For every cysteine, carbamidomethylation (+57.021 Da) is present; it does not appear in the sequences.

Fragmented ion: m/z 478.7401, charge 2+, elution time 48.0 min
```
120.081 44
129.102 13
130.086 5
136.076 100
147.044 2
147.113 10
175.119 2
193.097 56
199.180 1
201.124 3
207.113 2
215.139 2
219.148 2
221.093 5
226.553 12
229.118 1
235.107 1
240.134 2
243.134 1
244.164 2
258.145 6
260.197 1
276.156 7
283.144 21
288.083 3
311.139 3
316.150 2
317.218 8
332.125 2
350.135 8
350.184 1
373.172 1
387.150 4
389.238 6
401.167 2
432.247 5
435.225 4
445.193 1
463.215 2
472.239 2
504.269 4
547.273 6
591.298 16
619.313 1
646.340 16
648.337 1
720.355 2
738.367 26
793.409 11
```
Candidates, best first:
  YFVDDGIK (99%)
Chemical formula: C45H65N9O14 | Calculated monoisotopic mass: 955.4651 Da | Error: +0.6 ppm | Intensity explained: 58% | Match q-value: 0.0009 | Peptide ends: one end was not made by the enzyme
Fragment annotation:
- imm(Y), 136.076
- imm(F), 120.081
- a2, 283.144
- y6, 646.340
- y1-H2O, 129.102
- y7, 793.409
- y1, 147.113
- y3, 317.218
- y5, 547.273
- y4, 432.247
- y1-NH3, 130.086
- internal VDDG, 387.150
- b2, 311.139
- internal DDG, 288.083
- internal DDGI, 401.167
- y2, 260.197

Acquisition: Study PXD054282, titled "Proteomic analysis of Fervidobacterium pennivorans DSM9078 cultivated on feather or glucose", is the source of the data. The sample is from Fervidobacterium pennivorans DSM 9078. Sample conditions: strain: DSM 9078; genome: CP003260. The digestion used trypsin. Recorded on Orbitrap Exploris 480.